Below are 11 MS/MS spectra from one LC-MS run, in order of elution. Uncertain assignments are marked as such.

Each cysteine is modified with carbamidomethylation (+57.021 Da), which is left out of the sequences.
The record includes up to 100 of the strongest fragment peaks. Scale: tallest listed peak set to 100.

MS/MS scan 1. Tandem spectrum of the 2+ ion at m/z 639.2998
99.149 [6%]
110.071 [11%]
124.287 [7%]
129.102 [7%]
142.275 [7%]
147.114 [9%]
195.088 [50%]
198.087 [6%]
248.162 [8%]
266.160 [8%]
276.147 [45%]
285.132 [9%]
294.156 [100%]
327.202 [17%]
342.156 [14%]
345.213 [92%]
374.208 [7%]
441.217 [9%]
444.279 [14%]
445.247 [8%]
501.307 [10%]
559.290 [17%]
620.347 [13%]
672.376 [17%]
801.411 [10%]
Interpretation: QSM[Oxidation]NEINAAQR
Est. probability: 90%
Protein: SPFH domain/Band 7 family (SP_2156, A0A0H2US83)
Peak labels: 374.208 y3 | 445.247 y4 | 559.290 y5 | 672.376 y6 | 801.411 y7 | 198.087 b2-H2O

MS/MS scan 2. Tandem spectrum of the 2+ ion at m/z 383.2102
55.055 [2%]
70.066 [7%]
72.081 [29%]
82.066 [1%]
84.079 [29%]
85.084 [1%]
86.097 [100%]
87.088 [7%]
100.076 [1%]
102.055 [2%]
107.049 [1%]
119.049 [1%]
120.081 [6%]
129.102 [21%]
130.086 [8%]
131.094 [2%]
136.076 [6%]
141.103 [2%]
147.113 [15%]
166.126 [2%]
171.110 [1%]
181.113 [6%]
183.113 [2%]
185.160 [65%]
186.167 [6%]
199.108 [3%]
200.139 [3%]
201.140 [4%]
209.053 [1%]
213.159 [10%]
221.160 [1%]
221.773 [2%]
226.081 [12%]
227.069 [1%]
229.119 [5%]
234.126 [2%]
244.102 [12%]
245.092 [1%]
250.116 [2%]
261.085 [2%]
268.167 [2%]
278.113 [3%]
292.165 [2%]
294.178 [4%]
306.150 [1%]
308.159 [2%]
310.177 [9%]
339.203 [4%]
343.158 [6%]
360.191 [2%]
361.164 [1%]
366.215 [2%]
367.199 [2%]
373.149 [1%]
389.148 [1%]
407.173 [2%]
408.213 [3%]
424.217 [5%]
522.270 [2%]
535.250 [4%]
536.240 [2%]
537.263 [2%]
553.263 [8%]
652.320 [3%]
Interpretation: LGDLGYK
Est. probability: 75%
Peak labels: 147.113 y1 | 310.177 y2 | 367.199 y3 | 652.320 y6 | 171.110 b2 | 129.102 y1-H2O | 130.086 y1-NH3 | 292.165 y2-H2O | 343.158 internal GDLG | 86.097 imm L/I | 136.076 imm Y

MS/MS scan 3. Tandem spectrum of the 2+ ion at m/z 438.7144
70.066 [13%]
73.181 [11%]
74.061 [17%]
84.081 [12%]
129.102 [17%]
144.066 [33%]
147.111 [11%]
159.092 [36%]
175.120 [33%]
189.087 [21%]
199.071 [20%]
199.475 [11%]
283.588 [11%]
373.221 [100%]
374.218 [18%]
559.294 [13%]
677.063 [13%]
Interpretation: DTTWPTR
Est. probability: 60%
Peak labels: 175.120 y1 | 373.221 y3 | 559.294 y4 | 199.071 b2-H2O | 189.087 a2 | 70.066 imm P | 74.061 imm T | 159.092 imm W

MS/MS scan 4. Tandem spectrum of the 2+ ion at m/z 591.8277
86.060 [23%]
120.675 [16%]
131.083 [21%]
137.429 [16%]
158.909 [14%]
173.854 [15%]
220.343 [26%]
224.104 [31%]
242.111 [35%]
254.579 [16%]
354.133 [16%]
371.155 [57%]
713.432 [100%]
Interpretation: no peptide assigned

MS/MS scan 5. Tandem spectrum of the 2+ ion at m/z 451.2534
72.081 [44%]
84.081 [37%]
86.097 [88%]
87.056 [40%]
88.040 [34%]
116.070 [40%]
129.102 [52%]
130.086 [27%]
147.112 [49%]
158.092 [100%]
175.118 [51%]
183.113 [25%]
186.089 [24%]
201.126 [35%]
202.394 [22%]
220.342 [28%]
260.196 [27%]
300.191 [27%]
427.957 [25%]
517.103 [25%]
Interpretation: no reliable match

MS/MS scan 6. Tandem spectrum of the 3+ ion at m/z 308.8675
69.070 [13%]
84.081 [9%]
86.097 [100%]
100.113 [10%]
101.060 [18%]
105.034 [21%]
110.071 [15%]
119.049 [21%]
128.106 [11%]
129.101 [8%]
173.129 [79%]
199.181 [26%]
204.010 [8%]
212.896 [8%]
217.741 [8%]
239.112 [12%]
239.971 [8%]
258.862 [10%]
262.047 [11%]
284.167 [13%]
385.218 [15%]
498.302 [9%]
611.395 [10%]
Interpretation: SIILITHK
Est. probability: 99%
Protein: Sugar ABC transporter, ATP-binding protein (SP_0846, A0A0H2UPF8)
Peak labels: 284.167 y2 | 385.218 y3 | 498.302 y4 | 611.395 y5 | 129.101 y1-H2O | 173.129 a2 | 239.112 internal TH | 84.081 imm K-NH3 | 86.097 imm L/I | 110.071 imm H

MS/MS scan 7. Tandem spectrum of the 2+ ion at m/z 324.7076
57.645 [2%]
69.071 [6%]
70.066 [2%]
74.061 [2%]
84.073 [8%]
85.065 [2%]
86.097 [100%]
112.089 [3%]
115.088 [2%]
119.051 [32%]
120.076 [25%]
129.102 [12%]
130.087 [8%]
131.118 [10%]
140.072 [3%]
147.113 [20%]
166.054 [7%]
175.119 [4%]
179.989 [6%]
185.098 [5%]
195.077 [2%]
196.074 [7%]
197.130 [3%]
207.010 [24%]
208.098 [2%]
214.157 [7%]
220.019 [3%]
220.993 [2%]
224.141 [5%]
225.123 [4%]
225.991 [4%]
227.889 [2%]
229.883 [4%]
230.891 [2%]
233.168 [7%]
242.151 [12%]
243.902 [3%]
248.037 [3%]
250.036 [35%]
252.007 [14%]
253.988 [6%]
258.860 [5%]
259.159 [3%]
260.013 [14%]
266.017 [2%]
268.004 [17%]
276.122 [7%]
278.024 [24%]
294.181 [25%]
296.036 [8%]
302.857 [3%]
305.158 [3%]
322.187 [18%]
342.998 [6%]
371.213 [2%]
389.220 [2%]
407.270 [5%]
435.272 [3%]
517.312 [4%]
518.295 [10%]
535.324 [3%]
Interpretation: none found

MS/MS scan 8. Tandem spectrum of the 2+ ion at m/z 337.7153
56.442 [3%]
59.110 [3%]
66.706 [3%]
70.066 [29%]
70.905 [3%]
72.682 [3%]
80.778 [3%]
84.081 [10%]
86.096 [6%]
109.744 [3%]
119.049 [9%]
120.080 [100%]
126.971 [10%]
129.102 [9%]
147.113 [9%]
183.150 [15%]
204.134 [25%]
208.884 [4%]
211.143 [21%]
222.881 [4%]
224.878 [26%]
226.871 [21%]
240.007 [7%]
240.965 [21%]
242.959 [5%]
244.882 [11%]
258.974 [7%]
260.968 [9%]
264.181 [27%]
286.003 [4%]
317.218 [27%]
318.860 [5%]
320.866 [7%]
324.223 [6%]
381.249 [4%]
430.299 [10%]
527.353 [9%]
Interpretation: unidentified

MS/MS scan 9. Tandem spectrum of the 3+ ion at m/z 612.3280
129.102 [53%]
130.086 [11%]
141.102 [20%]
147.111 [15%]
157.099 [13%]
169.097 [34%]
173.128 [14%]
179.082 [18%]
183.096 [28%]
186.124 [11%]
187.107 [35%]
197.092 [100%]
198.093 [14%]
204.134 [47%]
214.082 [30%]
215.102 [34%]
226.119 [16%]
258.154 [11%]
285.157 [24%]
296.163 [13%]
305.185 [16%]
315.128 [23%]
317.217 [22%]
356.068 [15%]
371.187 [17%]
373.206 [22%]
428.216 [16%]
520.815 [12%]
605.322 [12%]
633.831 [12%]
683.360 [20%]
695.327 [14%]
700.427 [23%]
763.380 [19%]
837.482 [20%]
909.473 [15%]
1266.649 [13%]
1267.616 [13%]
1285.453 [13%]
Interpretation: unassigned

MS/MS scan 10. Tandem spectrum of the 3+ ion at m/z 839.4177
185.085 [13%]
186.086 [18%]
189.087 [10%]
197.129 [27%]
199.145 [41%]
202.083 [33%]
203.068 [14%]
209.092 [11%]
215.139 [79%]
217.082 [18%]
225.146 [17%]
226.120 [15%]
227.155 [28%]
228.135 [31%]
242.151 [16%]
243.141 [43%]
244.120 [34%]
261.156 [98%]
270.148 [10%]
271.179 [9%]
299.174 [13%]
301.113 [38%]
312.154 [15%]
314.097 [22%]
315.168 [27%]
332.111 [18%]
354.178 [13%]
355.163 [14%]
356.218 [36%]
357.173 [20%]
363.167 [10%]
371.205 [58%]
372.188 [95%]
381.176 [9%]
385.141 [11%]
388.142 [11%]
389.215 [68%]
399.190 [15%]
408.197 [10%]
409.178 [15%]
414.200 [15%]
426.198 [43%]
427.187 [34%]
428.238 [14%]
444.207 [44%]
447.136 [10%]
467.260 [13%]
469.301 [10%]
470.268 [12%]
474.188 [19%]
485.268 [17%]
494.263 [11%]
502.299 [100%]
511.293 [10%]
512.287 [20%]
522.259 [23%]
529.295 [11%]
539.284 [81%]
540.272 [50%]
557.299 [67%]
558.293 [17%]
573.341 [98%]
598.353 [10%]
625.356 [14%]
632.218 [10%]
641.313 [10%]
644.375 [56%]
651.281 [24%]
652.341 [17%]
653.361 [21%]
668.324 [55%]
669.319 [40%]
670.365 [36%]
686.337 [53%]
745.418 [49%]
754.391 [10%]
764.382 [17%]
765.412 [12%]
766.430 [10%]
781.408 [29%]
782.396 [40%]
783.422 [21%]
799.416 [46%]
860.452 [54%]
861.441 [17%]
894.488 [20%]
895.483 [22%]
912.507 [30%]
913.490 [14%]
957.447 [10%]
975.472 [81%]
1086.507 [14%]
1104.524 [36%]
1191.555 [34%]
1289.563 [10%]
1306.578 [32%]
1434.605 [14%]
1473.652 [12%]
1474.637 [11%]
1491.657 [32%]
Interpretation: EISNLEILLGGADSEDDTAALQNK
Est. probability: 99%
Protein: Pneumococcal surface protein A (pspA, A0A0H2UMZ8)
Peak labels: 261.156 y2 | 389.215 y3 | 502.299 y4 | 573.341 y5 | 644.375 y6 | 745.418 y7 | 860.452 y8 | 975.472 y9 | 1104.524 y10 | 1191.555 y11 | 1306.578 y12 | 1491.657 y15 | 444.207 b4 | 557.299 b5 | 686.337 b6 | 799.416 b7 | 912.507 b8 | 371.205 y3-H2O | 372.188 y3-NH3 | 485.268 y4-NH3 | 243.141 y4-NH3(2+) | 957.447 y9-H2O | 1086.507 y10-H2O | 1289.563 y12-NH3 | 1473.652 y15-H2O | 1474.637 y15-NH3 | 312.154 b3-H2O | 426.198 b4-H2O | 427.187 b4-NH3 | 539.284 b5-H2O | 540.272 b5-NH3 | 668.324 b6-H2O | 669.319 b6-NH3 | 781.408 b7-H2O | 782.396 b7-NH3 | 894.488 b8-H2O | 895.483 b8-NH3 | 215.139 a2 | 186.086 internal GGA | 189.087 internal SE-CO | 202.083 internal SN | 203.068 internal DS | 217.082 internal SE | 228.135 internal NL | 242.151 internal LQ | 299.174 internal LGGA | 301.113 internal GGAD | 314.097 internal DSE-H2O | 315.168 internal ISN | 332.111 internal DSE | 356.218 internal LEI | 447.136 internal DSED | 469.301 internal LEIL

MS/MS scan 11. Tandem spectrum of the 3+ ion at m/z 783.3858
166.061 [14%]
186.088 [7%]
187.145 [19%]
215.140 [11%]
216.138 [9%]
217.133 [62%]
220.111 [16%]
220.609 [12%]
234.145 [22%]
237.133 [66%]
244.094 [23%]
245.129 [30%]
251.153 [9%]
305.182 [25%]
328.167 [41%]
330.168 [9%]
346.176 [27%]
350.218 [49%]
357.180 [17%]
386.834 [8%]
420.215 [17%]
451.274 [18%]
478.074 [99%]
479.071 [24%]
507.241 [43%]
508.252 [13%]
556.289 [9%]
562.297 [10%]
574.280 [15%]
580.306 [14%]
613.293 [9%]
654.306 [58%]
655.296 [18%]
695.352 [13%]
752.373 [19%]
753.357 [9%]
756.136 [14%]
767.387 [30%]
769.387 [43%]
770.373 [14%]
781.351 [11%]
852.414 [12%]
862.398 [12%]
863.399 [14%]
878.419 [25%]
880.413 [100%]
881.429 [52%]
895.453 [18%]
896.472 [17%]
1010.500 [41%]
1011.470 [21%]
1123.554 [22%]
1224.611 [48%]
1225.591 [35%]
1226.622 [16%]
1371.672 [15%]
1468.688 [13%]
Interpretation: VHLTEDGQPFTLDQLFSDASK
Est. probability: 99%
Protein: Peptidoglycan-N-acetylglucosamine deacetylase (pgdA, Q8DP63)
Peak labels: 234.145 y2 | 305.182 y3 | 420.215 y4 | 507.241 y5 | 654.306 y6 | 767.387 y7 | 895.453 y8 | 1123.554 y10 | 1224.611 y11 | 1371.672 y12 | 237.133 b2 | 350.218 b3 | 451.274 b4 | 580.306 b5 | 880.413 b8 | 1225.591 b11 | 613.293 b11(2+) | 216.138 y2-H2O | 878.419 y8-NH3 | 217.133 b4-H2O(2+) | 562.297 b5-H2O | 862.398 b8-H2O | 863.399 b8-NH3 | 852.414 a8 | 186.088 internal GQ | 187.145 internal LT-CO | 215.140 internal LT | 244.094 internal DQ | 245.129 internal PF | 328.167 internal PFT-H2O | 330.168 internal TLD | 346.176 internal PFT

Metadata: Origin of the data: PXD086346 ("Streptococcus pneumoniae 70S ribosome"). The sample originates from Streptococcus pneumoniae TIGR4. Recorded for this sample: strain: TIGR4; material: purified 70S ribosome; genotype: wild type; extract: in-gel trypsin digest, three gel slices. The protein sample was treated with trypsin for digestion. The instrument used was Q Exactive HF.